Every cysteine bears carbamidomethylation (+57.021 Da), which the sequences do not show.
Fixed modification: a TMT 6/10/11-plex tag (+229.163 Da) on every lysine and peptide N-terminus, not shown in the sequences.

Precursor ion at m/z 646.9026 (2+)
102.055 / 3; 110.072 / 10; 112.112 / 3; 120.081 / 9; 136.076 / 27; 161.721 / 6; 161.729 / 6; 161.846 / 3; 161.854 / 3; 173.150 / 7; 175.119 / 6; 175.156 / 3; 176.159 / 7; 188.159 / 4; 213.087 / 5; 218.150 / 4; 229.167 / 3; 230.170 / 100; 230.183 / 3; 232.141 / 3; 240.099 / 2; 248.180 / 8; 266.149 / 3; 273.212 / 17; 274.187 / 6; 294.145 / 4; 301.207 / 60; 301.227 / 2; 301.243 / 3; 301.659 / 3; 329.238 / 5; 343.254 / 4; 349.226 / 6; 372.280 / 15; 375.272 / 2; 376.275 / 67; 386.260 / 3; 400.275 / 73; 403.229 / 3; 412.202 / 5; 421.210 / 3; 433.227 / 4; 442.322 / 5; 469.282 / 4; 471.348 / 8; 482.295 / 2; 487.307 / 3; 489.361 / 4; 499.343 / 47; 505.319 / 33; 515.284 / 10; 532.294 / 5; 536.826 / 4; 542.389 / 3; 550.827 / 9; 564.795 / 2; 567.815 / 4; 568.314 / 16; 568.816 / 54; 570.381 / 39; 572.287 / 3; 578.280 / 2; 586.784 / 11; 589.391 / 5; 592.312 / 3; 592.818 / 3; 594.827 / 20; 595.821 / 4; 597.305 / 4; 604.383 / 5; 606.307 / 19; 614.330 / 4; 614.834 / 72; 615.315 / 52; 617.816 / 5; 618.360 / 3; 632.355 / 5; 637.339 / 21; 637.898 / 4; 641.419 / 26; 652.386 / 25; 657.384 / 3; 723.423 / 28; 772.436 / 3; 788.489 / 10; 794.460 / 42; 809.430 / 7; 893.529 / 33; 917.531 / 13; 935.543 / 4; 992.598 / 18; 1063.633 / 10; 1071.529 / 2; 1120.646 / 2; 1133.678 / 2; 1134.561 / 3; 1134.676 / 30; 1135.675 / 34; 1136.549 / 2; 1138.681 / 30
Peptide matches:
- AVVAAFEK (almost certain)
PTMs: only the fixed ones; Elemental formula: C55[13C]8H103N11[15N]2O15; Precursor error: +0.1 ppm; Bond coverage: 7 of 7; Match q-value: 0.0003; Protein match: CoA protein activase (DQK91_20115, A0A6P1ZAP5); Position in protein: 552-559; Protein's organism: Oceanidesulfovibrio marinus; Observed mass: 1291.791 Da; Residues whose order the peaks leave open: none
Annotated peaks: 376.275 [y1] | 505.319 [y2] | 652.386 [y3] | 723.423 [y4] | 794.460 [y5] | 893.529 [y6] | 992.598 [y7] | 301.207 [b1] | 400.275 [b2] | 499.343 [b3] | 570.381 [b4] | 641.419 [b5] | 788.489 [b6] | 917.531 [b7] | 487.307 [y2-H2O] | 273.212 [a1] | 372.280 [a2] | 471.348 [a3] | 542.389 [a4] | 637.898 [precursor-H2O++] | 102.055 [imm E] | 120.081 [imm F] | 230.170 [tag ion]

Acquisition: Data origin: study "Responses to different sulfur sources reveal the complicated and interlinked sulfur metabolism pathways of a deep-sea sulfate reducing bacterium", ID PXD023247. Sample organism: Oceanidesulfovibrio marinus. The sample: run type: fraction series; strain: CS1; material: cells. Proteolytic enzyme: trypsin. The instrument in this experiment was Q Exactive Plus; ions were fragmented by HCD.